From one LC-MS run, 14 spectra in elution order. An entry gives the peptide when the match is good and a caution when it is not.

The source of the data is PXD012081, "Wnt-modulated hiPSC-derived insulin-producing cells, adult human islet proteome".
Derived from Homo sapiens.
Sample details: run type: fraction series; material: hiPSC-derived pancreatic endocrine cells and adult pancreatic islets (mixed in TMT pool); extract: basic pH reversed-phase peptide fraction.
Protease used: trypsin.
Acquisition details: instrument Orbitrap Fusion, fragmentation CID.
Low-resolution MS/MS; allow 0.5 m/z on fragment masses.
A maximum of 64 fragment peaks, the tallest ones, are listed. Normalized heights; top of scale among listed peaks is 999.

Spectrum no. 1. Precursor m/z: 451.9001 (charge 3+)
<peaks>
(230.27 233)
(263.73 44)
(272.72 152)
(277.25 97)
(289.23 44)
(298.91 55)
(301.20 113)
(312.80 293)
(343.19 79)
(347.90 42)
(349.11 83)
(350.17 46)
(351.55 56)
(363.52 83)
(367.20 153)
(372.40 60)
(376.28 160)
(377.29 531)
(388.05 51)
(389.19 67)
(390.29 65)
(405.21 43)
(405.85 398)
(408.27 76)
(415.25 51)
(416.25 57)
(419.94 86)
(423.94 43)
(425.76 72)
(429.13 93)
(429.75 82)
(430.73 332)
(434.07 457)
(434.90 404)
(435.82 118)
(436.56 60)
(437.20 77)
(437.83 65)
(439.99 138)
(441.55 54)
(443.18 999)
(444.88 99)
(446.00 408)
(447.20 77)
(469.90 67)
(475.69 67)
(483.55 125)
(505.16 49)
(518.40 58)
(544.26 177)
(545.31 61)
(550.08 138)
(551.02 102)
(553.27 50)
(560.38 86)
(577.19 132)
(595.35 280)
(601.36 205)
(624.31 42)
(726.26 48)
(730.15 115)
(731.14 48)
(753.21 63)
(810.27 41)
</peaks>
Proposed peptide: (+229.16)-HWAEGPGTGGR
Estimated probability: 99%
Lower-ranked matches: nothing close
Molecular formula: C56[13C]4H89N18[15N]O17; Explained intensity: 33%; Protein match: Pleckstrin homology domain-containing family G member 2 (PLEKHG2, Q9H7P9)
Labelled peaks:
272.72  y6(2+)
277.25  b2(2+)
289.23  y3
301.20  y7(2+)
312.80  b3(2+)
367.20  b1
377.29  b4(2+)
405.85  b5(2+)
446.00  precursor-H2O(3+)
544.26  y6
545.31  y6+i
553.27  b2
601.36  y7
624.31  b3
730.15  y8
731.14  y8+i
810.27  b5

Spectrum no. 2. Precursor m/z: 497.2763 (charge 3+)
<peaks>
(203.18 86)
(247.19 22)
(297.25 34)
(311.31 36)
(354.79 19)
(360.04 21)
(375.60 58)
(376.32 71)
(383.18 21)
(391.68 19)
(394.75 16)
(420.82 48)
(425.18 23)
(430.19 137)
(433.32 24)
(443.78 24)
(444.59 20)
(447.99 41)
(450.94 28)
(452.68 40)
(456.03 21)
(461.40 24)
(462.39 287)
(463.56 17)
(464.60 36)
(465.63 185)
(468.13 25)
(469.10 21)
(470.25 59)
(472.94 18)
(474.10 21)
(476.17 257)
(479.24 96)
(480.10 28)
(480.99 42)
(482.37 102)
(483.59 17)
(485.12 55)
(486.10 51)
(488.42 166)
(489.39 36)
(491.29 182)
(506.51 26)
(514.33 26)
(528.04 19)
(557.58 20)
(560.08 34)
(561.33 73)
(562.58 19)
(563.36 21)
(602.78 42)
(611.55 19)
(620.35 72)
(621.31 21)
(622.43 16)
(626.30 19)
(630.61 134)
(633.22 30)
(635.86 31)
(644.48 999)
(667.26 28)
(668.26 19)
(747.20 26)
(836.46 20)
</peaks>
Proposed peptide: (+229.16)-MLSFGFSDK(+229.16)
Estimated probability: 90%
Lower-ranked matches: nothing close
Molecular formula: C63[13C]8H110N12[15N]2O18S; Explained intensity: 10%; Protein match: MORC family CW-type zinc finger protein 3 (MORC3, Q14149)
Labelled peaks:
376.32  y1
465.63  y6(2+)
491.29  y2

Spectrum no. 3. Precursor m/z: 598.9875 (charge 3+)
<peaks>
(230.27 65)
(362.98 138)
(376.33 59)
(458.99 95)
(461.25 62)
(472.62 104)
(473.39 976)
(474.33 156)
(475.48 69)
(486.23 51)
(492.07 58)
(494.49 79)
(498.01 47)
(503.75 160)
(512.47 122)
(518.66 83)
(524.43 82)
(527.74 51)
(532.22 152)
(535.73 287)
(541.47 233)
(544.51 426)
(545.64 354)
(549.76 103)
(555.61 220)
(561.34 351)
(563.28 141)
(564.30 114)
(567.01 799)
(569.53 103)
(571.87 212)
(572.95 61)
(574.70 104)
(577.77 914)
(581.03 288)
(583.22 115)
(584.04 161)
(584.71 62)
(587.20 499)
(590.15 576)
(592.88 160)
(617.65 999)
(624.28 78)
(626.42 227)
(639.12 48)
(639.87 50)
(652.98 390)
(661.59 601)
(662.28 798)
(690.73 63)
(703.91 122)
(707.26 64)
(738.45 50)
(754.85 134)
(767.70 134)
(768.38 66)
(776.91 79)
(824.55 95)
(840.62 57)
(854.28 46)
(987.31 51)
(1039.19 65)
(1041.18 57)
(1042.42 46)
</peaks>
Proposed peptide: (+229.16)-QQPM(+15.99)EGATYAPK(+229.16)
Estimated probability: 90%
Lower-ranked matches: nothing close
Molecular formula: C73[13C]8H129N17[15N]2O24S; Explained intensity: 29%; Protein match: Methionyl-tRNA formyltransferase, mitochondrial (MTFMT, Q96DP5)
Labelled peaks:
376.33  y1
458.99  b6(2+)
473.39  y2
474.33  y2+i
486.23  b2
494.49  b7(2+)
524.43  y8-H2O(2+)
535.73  b8-H2O(2+)
544.51  y3
583.22  b3
626.42  b9(2+)
652.98  b10-H2O(2+)
662.28  b10(2+)
707.26  y4
987.31  b7

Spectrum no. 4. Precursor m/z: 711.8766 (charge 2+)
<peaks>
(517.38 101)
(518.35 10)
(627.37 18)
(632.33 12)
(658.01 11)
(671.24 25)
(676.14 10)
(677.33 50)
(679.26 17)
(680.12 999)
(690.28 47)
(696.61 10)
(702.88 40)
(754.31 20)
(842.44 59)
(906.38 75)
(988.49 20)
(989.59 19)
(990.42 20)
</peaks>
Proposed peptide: (+229.16)-AM(+15.99)TLEDIQTR
Estimated probability: 60%
Lower-ranked matches: nothing close
Labelled peaks:
517.38  y4
518.35  y4+i
702.88  precursor-H2O(2+)
906.38  b6

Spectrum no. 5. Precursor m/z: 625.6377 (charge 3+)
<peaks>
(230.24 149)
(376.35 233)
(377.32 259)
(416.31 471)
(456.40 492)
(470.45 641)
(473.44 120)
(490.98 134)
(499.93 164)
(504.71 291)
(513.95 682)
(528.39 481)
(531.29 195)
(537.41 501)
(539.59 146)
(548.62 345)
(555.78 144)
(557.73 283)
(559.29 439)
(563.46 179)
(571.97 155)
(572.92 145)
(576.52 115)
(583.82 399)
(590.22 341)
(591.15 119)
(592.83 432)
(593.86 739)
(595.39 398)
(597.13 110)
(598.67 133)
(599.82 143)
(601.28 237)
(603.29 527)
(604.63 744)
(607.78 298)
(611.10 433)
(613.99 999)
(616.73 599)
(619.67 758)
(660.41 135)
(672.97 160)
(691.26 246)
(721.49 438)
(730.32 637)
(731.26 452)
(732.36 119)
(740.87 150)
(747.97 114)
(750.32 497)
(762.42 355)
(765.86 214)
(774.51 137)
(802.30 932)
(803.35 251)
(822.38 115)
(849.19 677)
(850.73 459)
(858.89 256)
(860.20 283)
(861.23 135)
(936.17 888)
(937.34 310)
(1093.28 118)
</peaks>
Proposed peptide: (+229.16)-FPEQAHSSAC(+57.02)DALGR
Estimated probability: 99%
Lower-ranked matches: nothing close
Molecular formula: C76[13C]4H124N23[15N]O26S; Explained intensity: 49%; Protein match: WD and tetratricopeptide repeats protein 1 (WDTC1, Q8N5D0)
Labelled peaks:
377.32  b1
416.31  y4
470.45  b6(2+)
504.71  b7-H2O(2+)
513.95  b7(2+)
531.29  y5
537.41  y10(2+)
557.73  b8(2+)
592.83  b9(2+)
603.29  b3
619.67  precursor-H2O(3+)
672.97  b10(2+)
691.26  y6
730.32  b11(2+)
740.87  y14-H2O(2+)
750.32  y14(2+)
762.42  y7
765.86  b12(2+)
802.30  b5
803.35  b5+i
822.38  b13(2+)
849.19  y8
850.73  b14(2+)
936.17  y9
937.34  y9+i

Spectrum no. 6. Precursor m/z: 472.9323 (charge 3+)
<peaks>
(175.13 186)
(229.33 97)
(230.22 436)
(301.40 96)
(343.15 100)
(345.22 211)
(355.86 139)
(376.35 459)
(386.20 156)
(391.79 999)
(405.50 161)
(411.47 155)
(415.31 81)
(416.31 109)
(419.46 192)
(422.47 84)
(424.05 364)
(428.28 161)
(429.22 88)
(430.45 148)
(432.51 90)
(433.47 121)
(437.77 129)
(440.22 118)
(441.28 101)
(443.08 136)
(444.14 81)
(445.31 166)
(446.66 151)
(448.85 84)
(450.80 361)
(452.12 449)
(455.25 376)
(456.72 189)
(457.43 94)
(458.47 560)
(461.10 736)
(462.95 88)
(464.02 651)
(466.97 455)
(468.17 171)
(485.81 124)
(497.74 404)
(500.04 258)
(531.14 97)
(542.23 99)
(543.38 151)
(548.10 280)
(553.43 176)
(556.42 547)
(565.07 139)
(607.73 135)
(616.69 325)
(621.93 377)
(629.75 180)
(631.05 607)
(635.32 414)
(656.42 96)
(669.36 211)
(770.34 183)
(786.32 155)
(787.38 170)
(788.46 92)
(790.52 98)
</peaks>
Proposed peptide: (+229.16)-ARLPDSELMR
Estimated probability: 99%
Lower-ranked matches: nothing close
Molecular formula: C57[13C]4H106N17[15N]O18S; Explained intensity: 25%; Protein match: Protrudin (ZFYVE27, Q5T4F4)
Labelled peaks:
175.13  y1
229.33  b2(2+)
391.79  b5(2+)
424.05  y7(2+)
457.43  b2
466.97  precursor-H2O(3+)
500.04  b7(2+)
556.42  b8(2+)
621.93  b9(2+)
635.32  y5

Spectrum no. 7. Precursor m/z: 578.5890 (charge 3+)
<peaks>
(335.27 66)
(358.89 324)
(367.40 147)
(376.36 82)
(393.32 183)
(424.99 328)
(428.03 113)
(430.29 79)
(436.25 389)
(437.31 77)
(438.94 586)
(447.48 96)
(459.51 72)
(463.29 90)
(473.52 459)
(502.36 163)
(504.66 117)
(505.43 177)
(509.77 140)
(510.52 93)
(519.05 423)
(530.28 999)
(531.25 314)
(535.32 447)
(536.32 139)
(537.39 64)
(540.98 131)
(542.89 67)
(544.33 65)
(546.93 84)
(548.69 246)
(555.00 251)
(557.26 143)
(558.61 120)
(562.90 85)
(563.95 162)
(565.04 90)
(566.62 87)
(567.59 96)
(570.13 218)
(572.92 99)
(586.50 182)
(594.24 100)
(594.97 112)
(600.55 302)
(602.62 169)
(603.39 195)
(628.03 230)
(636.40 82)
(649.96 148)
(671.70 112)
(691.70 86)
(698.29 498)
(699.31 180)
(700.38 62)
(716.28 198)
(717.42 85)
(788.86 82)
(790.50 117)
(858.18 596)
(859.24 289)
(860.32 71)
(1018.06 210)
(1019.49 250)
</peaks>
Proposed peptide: (+229.16)-YHWC(+57.02)C(+57.02)YVTC(+57.02)R
Estimated probability: 99%
Lower-ranked matches: nothing close
Molecular formula: C73[13C]4H109N20[15N]O19S3; Explained intensity: 56%; Protein match: Protein Wnt-11 (WNT11, O96014)
Labelled peaks:
335.27  y2
358.89  b3(2+)
393.32  b1
436.25  y3
437.31  y3+i
438.94  b4(2+)
502.36  a2
509.77  y7(2+) or b5-H2O(2+)
519.05  b5(2+)
530.28  b2
531.25  b2+i
535.32  y4
536.32  y4+i
572.92  precursor-H2O(3+)
600.55  b6(2+)
602.62  y8(2+)
649.96  b7(2+)
671.70  y9(2+)
698.29  y5
699.31  y5+i
716.28  b3
717.42  b3+i
858.18  y6
859.24  y6+i

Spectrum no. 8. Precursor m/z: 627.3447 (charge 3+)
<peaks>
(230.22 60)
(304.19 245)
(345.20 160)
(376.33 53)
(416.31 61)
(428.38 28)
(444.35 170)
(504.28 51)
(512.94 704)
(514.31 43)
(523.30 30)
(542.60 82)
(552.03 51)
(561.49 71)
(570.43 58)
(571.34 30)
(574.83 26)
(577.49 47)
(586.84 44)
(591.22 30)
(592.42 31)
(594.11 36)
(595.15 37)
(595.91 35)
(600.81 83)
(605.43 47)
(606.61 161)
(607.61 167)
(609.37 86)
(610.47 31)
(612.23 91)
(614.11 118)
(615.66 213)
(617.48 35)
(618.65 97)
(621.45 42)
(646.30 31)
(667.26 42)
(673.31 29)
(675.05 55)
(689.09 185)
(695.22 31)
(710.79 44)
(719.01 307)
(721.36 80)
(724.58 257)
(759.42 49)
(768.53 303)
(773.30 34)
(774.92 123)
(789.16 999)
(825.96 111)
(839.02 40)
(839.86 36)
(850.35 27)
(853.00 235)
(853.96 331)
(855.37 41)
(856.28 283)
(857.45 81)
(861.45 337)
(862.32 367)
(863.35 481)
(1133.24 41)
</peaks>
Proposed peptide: (+229.16)-DVPSLDK(+229.16)YAEER
Estimated probability: 99%
Lower-ranked matches: nothing close
Molecular formula: C77[13C]8H136N18[15N]2O27; Explained intensity: 52%; Protein match: General transcription factor IIH subunit 4 (GTF2H4, Q92759)
Labelled peaks:
304.19  y2
345.20  b1
444.35  b2
504.28  y4
512.94  y6(2+) or y11(3+)
523.30  b3-H2O
570.43  y7(2+)
607.61  b7(2+)
667.26  y5
689.09  b8(2+)
719.01  y10(2+)
724.58  b9(2+)
768.53  y11(2+)
789.16  b10(2+)
853.96  b11(2+)
856.28  b6
857.45  b6+i

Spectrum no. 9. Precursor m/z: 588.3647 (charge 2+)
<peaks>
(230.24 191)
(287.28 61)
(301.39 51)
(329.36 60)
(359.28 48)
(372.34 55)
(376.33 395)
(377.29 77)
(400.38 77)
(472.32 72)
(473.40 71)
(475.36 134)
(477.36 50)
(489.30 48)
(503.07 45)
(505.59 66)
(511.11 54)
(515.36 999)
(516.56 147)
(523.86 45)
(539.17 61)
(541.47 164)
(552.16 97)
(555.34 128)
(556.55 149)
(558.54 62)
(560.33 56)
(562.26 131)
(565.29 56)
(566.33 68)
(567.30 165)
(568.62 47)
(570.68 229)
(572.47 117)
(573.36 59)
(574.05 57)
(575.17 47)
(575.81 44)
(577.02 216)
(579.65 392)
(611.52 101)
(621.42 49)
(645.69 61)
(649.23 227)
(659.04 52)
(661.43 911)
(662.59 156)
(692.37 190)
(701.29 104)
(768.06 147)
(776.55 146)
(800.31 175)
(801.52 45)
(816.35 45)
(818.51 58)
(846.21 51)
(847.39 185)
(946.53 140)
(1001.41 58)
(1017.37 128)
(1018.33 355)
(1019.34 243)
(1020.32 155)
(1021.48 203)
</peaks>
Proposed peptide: (+229.16)-GIGVM(+15.99)PK(+229.16)
Estimated probability: 45%
Lower-ranked matches: (+229.16)-GLGVM(+15.99)PK(+229.16) (45%)
Leucine and isoleucine cannot be told apart here.
Labelled peaks for the first candidate:
287.28  b1
359.28  y1-NH3
372.34  a2
376.33  y1
377.29  y1+i
400.38  b2
556.55  b4
579.65  precursor-H2O(2+)
776.55  y5
800.31  b6

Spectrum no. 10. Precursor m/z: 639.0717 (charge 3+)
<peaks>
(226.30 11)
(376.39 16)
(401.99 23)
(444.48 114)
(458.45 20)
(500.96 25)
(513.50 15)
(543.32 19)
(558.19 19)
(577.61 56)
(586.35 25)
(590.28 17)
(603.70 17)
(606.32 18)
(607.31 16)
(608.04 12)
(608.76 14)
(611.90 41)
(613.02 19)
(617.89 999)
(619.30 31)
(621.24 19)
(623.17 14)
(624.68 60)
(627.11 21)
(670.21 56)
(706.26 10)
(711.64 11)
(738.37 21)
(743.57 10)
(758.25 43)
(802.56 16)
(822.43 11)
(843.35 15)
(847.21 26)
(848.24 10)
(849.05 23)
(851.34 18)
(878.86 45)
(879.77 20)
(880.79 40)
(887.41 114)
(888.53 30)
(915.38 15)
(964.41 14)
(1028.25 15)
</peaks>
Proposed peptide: (+229.16)-SLM(+15.99)PQIIPGK(+229.16)K(+229.16)
Estimated probability: 99%
Lower-ranked matches: nothing close
Molecular formula: C79[13C]12H158N17[15N]3O21S; Explained intensity: 16%; Protein match: Protein O-mannosyl-transferase TMTC3 (TMTC3, Q6ZXV5)
Labelled peaks:
401.99  b5(2+)
444.48  y4(2+)
500.96  y5(2+)
670.21  y8(2+)
887.41  y4
888.53  y4+i

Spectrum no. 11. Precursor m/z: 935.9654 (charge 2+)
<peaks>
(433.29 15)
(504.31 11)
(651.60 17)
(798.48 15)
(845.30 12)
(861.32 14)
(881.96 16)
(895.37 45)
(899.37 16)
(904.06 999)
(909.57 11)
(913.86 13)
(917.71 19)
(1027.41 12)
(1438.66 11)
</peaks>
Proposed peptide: (+229.16)-SM(+15.99)C(+57.02)GYQTFFAGK(+229.16)
Estimated probability: 90%
Lower-ranked matches: nothing close
Molecular formula: C78[13C]8H129N17[15N]2O23S2; Explained intensity: 4%; Protein match: N-acetylglucosamine-6-sulfatase (GNS, P15586)
Labelled peaks:
433.29  y2
504.31  y3
798.48  y5
1438.66  b10

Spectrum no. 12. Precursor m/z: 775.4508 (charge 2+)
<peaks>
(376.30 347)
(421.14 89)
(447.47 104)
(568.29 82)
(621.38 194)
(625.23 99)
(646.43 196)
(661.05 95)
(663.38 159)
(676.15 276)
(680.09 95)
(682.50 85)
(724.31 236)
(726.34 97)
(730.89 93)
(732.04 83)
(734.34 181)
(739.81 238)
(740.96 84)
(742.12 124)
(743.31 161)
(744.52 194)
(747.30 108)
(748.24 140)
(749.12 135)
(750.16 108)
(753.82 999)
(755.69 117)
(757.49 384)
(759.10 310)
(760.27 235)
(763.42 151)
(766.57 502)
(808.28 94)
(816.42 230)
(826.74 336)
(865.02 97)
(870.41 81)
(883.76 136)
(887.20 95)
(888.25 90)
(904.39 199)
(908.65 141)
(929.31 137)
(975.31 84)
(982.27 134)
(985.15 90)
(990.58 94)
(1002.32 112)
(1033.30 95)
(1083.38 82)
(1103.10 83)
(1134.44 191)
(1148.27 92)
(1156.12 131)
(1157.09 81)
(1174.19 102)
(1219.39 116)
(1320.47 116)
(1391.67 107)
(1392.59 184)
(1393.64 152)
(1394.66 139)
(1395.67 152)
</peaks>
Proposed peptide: (+229.16)-TAGTTVQNILFR
Estimated probability: 80%
Lower-ranked matches: nothing close
Labelled peaks:
766.57  precursor-H2O(2+)
870.41  b7-H2O
990.58  y8

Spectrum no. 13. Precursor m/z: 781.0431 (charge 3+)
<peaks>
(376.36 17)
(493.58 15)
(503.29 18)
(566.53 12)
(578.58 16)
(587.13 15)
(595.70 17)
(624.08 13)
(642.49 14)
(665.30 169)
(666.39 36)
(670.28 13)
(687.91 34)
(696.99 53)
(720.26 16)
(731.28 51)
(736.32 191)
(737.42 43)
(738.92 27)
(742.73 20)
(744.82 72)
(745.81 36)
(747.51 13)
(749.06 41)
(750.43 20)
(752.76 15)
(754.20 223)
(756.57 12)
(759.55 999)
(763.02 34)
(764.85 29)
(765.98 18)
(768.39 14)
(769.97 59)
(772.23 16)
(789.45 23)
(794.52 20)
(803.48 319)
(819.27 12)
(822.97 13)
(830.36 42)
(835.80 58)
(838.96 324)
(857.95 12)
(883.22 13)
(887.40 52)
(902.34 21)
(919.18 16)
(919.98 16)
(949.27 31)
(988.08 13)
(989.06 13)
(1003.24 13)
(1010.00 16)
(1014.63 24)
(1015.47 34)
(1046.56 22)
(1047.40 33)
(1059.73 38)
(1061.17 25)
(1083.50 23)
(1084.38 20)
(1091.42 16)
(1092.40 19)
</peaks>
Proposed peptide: (+229.16)-HAVSFMTC(+57.02)TQNVAPDMFR
Estimated probability: 99%
Lower-ranked matches: nothing close
Molecular formula: C98[13C]4H158N27[15N]O29S3; Explained intensity: 39%; Protein match: Peptidyl-glycine alpha-amidating monooxygenase (PAM, P19021)
Labelled peaks:
665.30  y5
666.39  y5+i
696.99  b10(2+)
736.32  y6
737.42  y6+i
754.20  b11(2+)
803.48  b12(2+)
838.96  b13(2+)
887.40  b14(2+)
902.34  b6

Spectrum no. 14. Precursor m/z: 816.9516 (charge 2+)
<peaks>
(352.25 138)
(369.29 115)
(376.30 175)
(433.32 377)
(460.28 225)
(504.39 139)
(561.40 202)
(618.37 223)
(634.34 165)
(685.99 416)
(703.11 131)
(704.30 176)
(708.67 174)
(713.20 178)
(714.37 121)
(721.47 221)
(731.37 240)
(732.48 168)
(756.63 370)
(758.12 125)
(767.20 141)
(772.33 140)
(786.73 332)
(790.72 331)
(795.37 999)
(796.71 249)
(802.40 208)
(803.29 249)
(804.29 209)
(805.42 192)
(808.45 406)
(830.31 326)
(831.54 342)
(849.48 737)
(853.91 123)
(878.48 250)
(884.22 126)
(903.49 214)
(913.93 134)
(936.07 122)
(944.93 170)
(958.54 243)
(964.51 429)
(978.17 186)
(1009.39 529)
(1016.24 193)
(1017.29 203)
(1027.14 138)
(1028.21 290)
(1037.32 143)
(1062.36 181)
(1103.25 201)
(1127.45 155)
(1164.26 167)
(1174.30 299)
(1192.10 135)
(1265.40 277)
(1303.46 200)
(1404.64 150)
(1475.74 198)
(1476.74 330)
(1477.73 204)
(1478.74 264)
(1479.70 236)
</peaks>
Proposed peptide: (+229.16)-TEASLVWFTPPR
Estimated probability: 90%
Lower-ranked matches: nothing close
Molecular formula: C74[13C]4H118N17[15N]O20; Explained intensity: 10%; Protein match: DNA polymerase subunit gamma-2 (POLG2, Q9UHN1)
Labelled peaks:
352.25  y3-NH3
369.29  y3
460.28  b2
618.37  b4
731.37  b5
803.29  y6
830.31  b6